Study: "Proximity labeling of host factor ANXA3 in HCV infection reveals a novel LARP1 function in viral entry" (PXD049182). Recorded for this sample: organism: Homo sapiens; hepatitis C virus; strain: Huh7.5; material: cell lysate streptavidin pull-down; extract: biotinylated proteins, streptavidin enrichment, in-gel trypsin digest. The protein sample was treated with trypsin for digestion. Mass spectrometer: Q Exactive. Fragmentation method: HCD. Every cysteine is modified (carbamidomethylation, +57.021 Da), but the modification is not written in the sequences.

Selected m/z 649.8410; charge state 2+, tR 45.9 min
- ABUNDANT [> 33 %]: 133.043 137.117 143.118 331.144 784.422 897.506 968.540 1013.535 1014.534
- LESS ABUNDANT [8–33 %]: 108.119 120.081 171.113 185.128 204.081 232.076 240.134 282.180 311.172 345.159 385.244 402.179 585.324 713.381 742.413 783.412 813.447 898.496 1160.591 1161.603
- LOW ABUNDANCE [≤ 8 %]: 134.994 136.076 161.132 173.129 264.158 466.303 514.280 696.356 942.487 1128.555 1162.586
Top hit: GLCAIAQAESLR[Label:13C(6)15N(4)]
How sure: very high
Modified residues: a heavy SILAC label on R12; Elemental formula: C47[13C]6H93N13[15N]4O18S; Theoretical neutral mass: 1297.6688 Da; Precursor error: -1.0 ppm; Share of listed intensity explained: 56%; Source protein: Small ribosomal subunit protein uS3 (RPS3, P23396); Protein positions: 95-106; Precursor neutral mass: 1297.667 Da
Fragment matches: y7 784.422; C(cam) immonium 133.043; y8 897.506; a2 143.118; b3 331.144; y9 968.540; y6 713.381; internal-CA 232.076; y1 185.128; b4 402.179; y5 585.324; b2 171.113; y3 385.244; internal-CA-CO 204.081; internal-LCA 345.159; b7-H2O 696.356